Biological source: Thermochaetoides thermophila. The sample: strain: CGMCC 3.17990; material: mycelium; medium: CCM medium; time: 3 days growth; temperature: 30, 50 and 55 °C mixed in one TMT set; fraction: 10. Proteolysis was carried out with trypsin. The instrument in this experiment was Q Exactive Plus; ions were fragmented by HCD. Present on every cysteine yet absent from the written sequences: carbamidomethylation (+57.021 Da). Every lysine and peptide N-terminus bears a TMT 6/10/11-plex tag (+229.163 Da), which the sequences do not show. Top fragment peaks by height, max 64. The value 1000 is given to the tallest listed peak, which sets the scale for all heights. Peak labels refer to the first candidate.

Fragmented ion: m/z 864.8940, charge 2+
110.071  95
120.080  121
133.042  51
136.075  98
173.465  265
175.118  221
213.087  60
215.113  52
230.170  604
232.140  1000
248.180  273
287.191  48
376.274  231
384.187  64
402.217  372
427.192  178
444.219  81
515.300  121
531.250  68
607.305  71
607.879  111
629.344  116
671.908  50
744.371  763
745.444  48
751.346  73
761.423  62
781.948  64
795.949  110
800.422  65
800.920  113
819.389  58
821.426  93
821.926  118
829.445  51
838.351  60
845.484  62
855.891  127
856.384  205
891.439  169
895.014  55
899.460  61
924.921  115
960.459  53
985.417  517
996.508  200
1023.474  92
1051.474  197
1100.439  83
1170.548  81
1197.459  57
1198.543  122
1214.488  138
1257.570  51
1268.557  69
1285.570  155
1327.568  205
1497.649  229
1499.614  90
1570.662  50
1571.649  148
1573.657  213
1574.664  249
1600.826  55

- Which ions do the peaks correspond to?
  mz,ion
175.118,y1+
232.140,y2+
444.219,y4+
531.250,y5+
838.351,y7+
985.417,y8+
1100.439,y9+
1214.488,y10+
1327.568,y11+
287.191,b1+
402.217,b2+
515.300,b3+
629.344,b4+
744.371,b5+
891.439,b6+
1051.474,b7+
1198.543,b8+
1285.570,b9+
1497.649,b11+
215.113,y2-NH3+
427.192,y4-NH3+
1197.459,y10-NH3+
1023.474,a7+
1170.548,a8+
1257.570,a9+
855.891,p-H2O++
856.384,p-NH3++
213.087,int PD
120.080,immonium F
133.042,immonium C(cam)
230.170,intact tag

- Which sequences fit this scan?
    GDINDFCFSPDGR (0.99)

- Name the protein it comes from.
  Putative U3 snoRNP protein (CTHT_0037800, G0S872, Chaetomium thermophilum), residues 708 to 720.

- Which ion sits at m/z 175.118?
  m/z 175.118 is y1+: the last residue (R), charge 1+.